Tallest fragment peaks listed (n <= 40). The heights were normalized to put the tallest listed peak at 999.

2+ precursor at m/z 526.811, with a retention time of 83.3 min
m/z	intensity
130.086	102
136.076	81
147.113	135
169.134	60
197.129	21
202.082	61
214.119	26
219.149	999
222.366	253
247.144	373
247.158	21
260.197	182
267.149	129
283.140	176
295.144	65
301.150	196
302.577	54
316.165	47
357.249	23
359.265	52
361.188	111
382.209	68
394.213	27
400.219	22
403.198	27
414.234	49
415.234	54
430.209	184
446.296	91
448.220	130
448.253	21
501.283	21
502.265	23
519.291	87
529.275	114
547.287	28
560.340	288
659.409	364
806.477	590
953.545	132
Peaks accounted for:
147.113 → y1
260.197 → y2
359.265 → y3
446.296 → y4
560.340 → y5
659.409 → y6
806.477 → y7
953.545 → y8
247.144 → b2
394.213 → b3
130.086 → y1-17
219.149 → a2
202.082 → int(NS)
214.119 → int(VN)
267.149 → int(FF-28)
283.140 → int(VNS-18)
295.144 → int(FF)
301.150 → int(VNS)
361.188 → int(FVN)
400.219 → int(VNSV)
414.234 → int(NSVL)
448.220 → int(FVNS)
Sequence: VFFVNSVLK
ID confidence: 99%
Modifications: none; Backbone bonds with an ion: 8 of 8; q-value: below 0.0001; Taxon: Cajanus cajan; Neutral mass: 1051.607 Da; Order taken from the database: none

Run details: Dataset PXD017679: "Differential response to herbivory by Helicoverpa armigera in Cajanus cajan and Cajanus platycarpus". Biological source: Cajanus cajan. The sample: material: leaf. Digested with trypsin. Measured on Q Exactive HF.